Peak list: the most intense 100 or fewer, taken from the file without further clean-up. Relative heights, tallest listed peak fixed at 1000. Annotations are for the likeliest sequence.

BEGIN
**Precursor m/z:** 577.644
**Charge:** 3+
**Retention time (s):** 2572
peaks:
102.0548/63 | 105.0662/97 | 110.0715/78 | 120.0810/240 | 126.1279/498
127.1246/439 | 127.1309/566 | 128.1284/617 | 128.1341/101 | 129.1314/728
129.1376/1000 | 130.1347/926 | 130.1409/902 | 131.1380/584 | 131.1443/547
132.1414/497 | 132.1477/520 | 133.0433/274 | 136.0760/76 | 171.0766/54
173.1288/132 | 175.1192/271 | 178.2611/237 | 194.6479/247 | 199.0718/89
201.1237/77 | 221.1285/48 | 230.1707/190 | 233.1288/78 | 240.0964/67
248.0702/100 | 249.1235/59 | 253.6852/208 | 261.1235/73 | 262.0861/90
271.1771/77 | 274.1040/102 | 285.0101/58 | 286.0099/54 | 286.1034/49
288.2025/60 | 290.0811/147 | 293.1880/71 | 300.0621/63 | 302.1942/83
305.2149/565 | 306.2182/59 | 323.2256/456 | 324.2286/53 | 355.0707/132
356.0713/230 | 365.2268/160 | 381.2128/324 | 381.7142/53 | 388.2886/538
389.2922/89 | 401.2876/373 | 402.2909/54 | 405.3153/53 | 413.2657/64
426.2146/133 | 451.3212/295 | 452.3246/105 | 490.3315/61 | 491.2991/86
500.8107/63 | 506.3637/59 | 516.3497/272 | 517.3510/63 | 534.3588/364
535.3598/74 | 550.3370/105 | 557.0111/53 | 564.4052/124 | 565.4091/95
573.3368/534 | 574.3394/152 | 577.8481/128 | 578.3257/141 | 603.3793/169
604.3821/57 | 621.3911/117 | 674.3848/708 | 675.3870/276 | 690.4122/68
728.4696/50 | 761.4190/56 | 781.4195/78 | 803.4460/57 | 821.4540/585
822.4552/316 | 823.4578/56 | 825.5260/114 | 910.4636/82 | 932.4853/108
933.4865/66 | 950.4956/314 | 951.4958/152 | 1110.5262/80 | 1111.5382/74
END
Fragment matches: 129.14 reporter ion | 130.13 reporter ion | 130.14 reporter ion | 129.13 reporter ion | 674.38 y6+ | 128.13 reporter ion | 821.45 y7+ | 131.14 reporter ion | 127.13 reporter ion | 305.21 tag ion | 131.14 reporter ion | 573.34 y5+ | 132.15 reporter ion | 126.13 reporter ion | 132.14 reporter ion | 127.12 reporter ion | 401.29 y3+ | 534.36 b2+ | 822.46 y7+ isotope | 950.50 y8+ | 675.39 y6+ isotope | 133.04 C(cam) immonium | 516.35 b2-H2O+ | 175.12 y1+ | 120.08 F immonium | 603.38 b3-H2O+ | 951.50 y8+ isotope | 574.34 y5+ isotope | 621.39 b3+ | 932.49 y8-H2O+ | 274.10 TGD internal | 128.13 reporter ion | 302.19 b3-H2O++ | 910.46 b5+ | 1110.53 y9+ | 781.42 b4+ | 271.18 y2-NH3+ | 535.36 b2+ isotope | 1111.54 y9+ isotope | 933.49 y8-H2O+ isotope | 102.05 E immonium | 517.35 b2-H2O+ isotope | 288.20 y2+ | 506.36 a2+ | 306.22 tag ion isotope | 803.45 y7-H2O+ | 604.38 b3-H2O+ isotope | 823.46 y7+ 2nd isotope | 402.29 y3+ isotope | 405.32 a1+
Best hit: K(tmtpro)TSC(cam)EFTGDILR (0.98)
Elemental formula: C68[13C]7H124N18[15N]2O24S; Calculated mass: 1729.8994 Da; Share of listed intensity explained: 71%; Source protein: V-type proton ATPase subunit B, brain isoform (Atp6v1b2, P62814); Position in protein: 109-120; Precursor neutral mass: 1729.910 Da; Order not shown by the fragments: K1-T2, G8-D9

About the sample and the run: Biological source: Mus musculus. Experimental condition: material: heart. Enzyme: trypsin. Instrument: Orbitrap Fusion Lumos, HCD.